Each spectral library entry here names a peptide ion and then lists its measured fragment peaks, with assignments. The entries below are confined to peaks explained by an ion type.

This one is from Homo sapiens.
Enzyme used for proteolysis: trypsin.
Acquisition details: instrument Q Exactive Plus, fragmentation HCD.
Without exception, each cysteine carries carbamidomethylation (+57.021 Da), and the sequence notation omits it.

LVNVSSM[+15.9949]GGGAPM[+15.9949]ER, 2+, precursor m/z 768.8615
BEGIN PEAKS
86.0971 581 imm. L/I
175.1188 488 y1
185.1649 475 a2
213.1595 366 b2
327.2026 999 b3
548.2476 358 y4
736.8621 131 precursor-64^2+
737.3704 151 precursor-64^2+ isotope
790.3474 358 y8
937.3790 140 y9
1024.4053 207 y10
1111.4508 677 y11
END PEAKS
Confidence: 0.99

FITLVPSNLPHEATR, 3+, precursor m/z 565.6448
BEGIN PEAKS
84.0452 121 imm. E-18
86.0972 999 imm. L/I
102.0556 130 imm. E
110.0718 82 imm. H
120.0811 456 imm. F
175.1190 93 y1
187.1443 207 int IT-28
197.1286 89 int VP
215.1392 458 int IT
233.1649 565 a2
261.1599 178 b2
299.1353 165 int PSN
344.1973 92 b3-18
362.2074 105 b3
412.2200 86 int PSNL
512.7620 73 y9^2+
561.2890 532 y10^2+
610.8229 99 y11^2+
710.3583 428 y6
1121.5696 248 y10
END PEAKS
Confidence: 0.99

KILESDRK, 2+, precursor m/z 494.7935
BEGIN PEAKS
84.0813 467 imm. K-17
86.0969 113 imm. L/I
101.1077 73 a1
129.1022 999 y1-18
130.0862 28 y1-17
147.1125 63 y1
214.1910 29 a2
224.1751 24 b2-18
225.1593 44 b2-17
242.1857 87 b2
303.2132 58 y2
374.2024 24 y6^2+
422.2312 23 y7-17^2+
430.7446 76 y7^2+
485.7894 19 precursor-18^2+
486.2796 56 precursor-17^2+
505.2717 62 y4
634.3145 94 y5
747.4003 385 y6
860.4818 153 y7
END PEAKS
Confidence: 0.99